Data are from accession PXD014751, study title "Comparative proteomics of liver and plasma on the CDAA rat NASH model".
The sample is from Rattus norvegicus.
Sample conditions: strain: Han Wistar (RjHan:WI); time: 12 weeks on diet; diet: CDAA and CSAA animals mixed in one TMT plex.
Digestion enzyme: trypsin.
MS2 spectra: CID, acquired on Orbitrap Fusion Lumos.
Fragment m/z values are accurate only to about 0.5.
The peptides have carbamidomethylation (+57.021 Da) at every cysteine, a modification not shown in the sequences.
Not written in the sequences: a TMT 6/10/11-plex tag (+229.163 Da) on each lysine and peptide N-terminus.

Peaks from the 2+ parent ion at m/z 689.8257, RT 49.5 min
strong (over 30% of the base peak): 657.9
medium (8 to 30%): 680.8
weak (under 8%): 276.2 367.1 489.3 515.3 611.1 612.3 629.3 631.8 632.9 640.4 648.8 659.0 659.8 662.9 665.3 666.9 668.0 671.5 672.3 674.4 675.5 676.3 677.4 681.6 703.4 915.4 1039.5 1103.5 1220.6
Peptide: unknown